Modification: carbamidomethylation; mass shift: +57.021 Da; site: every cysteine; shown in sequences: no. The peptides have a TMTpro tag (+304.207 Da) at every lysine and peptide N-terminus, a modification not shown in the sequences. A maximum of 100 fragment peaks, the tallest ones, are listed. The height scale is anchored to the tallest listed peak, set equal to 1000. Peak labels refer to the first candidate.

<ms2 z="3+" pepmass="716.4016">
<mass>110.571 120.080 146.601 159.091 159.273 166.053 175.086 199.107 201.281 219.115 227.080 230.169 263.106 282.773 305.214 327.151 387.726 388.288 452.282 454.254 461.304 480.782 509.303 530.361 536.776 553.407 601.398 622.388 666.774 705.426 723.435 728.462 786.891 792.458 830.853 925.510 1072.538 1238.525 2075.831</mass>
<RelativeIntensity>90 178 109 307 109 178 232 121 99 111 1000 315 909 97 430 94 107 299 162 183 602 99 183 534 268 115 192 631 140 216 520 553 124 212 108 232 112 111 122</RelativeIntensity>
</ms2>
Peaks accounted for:
imm(F) 120.08
imm(W) 159.09
y1 166.05
y2-CH4SO 199.11
y2 263.11
whole tag 305.21
b1 452.28
b2 509.30
int(APK) 601.40
y4-CH4SO 728.46
y4 792.46
Candidate: FGVMWM(ox)VIAPKPM(ox) [possible, 55%]; else FGVM(ox)WMVIAPKPM(ox) [unlikely, 35%]
Observed mass: 2146.183 Da

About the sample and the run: Digestion protease: trypsin. The measurements were made on Orbitrap Exploris 480. Multiply charged fragments may be listed at their singly charged m/z, since the data were charge-deconvoluted.